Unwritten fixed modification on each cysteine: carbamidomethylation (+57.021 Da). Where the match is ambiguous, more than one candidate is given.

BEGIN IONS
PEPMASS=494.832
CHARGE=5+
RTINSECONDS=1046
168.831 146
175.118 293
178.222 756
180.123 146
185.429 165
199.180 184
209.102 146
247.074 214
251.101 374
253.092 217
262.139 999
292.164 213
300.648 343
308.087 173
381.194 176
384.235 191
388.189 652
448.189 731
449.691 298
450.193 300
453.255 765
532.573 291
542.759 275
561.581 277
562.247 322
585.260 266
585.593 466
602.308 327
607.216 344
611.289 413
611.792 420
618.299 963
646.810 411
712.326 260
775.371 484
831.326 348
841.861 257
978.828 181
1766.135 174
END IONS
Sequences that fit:
1. RVAGSM(+15.99)VASGDMAHATHPNYPER - 98%
Modified residues: oxidation on M6
Bonds covered: 11 of 22
Protein match: Probable M18 family aminopeptidase 2 (apeB, I7FLC6)
Position in protein: 292-314
Stretches of unproven order: R1-G4, S5-M6, G10-D11, A15-H17, P18-E22
Fragment ions: {"175.118": "y1", "775.371": "y6", "388.189": "y6^2", "542.759": "y9^2", "611.289": "y10^2", "646.810": "y11^2", "712.326": "y12^2", "532.573": "y14^3", "841.861": "y15^2", "561.581": "y15^3", "585.260": "y16^3", "384.235": "b4", "618.299": "b6", "453.255": "b5-H2O", "300.648": "b6-H2O^2", "209.102": "AH internal", "247.074": "DM internal", "585.593": "y16^3 isotope", "611.792": "y10^2 isotope"}

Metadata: The sample derives from Mycolicibacterium smegmatis. FLAG pull-downs were used to find interaction partners of the essential transcription factor CarD and of ApeB in Mycobacterium smegmatis. Eluates from CarD-FLAG, ApeB-FLAG and untagged wild-type strains were analysed at exponential and stationary growth phase, one run each. The sample: material: cells; genotype: ApeB-FLAG; treatment: anhydrotetracycline induction; dose: 10 ng/mL anhydrotetracycline; time: exponential phase (6 h); medium: Middlebrook 7H9 with 0.2% glycerol and 0.05% Tween 80; extract: anti-FLAG immunoprecipitation eluate. Enzymatic digestion was performed using trypsin. The spectra come from Orbitrap Fusion Lumos, and fragmentation was by HCD.